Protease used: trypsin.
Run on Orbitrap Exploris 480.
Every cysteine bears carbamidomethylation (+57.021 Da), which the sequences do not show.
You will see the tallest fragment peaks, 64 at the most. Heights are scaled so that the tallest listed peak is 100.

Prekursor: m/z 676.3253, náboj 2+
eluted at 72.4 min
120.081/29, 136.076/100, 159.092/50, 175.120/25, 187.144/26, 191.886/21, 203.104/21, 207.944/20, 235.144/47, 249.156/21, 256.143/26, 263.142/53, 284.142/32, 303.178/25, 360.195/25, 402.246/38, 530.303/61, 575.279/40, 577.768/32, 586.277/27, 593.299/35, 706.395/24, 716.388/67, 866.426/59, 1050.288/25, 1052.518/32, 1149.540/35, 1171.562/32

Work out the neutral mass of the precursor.
First m/z − 1.00728, then × 2: 1350.636 Da.

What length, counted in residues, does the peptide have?
A total of 11 residues.

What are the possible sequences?
* TTPWCIFGVDR 0.99

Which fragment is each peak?
- 175.12: y1
- 593.30: y5
- 706.40: y6
- 866.43: y7
- 1052.52: y8
- 1149.54: y9
- 575.28: y9(2+)
- 203.10: b2
- 120.08: imm. F
- 159.09: imm. W